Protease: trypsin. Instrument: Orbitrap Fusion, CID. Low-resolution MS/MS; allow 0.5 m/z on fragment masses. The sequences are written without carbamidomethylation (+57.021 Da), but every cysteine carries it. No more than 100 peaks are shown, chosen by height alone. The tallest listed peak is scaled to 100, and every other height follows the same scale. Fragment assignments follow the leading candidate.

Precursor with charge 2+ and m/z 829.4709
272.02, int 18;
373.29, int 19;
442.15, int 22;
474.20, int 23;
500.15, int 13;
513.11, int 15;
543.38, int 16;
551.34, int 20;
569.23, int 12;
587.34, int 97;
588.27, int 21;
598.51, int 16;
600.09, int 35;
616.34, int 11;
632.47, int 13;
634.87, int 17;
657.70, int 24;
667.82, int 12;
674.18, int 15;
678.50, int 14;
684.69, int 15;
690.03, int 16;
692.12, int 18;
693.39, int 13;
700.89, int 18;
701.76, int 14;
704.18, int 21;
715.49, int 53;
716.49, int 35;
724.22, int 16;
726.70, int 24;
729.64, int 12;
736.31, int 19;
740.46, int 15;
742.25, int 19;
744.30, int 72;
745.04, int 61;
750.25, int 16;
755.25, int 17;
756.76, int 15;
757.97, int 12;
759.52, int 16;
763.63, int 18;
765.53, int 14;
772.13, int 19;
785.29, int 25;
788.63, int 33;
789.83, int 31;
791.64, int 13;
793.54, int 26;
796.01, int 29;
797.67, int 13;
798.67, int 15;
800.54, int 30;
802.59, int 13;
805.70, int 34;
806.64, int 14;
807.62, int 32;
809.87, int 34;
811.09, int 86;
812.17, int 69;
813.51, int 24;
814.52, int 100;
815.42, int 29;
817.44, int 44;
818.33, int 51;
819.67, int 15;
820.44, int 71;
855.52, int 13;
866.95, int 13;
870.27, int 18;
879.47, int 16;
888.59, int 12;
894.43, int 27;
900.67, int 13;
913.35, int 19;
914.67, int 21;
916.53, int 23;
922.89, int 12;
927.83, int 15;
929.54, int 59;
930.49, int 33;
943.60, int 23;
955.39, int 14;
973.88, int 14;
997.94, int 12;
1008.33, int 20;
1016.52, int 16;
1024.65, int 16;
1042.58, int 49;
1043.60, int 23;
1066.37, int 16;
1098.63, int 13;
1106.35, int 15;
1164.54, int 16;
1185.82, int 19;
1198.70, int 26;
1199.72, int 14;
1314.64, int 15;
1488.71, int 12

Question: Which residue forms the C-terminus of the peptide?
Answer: R = arginine.

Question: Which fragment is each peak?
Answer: 373.29 = y3 +TPR, 474.20 = y4 +T, 587.34 = y5 +L, 715.49 = y6 +K, 814.52 = y7 +V, 929.54 = y8 +D, 1042.58 = y9 +L, 1198.70 = y11 +GV, 600.09 = y11^2, 700.89 = y13^2 +SD, 744.30 = y14^2 +S, 616.34 = b7, 943.60 = b10 +LDV, 1024.65 = y9-18, 442.15 = b5-18, 820.44 = p-18^2, 815.42 = y7+i, 930.49 = y8+i, 1043.60 = y9+i, 1199.72 = y11+i

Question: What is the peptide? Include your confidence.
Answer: AVSSDGVLDVKLTTPR
Estimated confidence: almost certain, 99%

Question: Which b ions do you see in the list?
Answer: b7 and b10.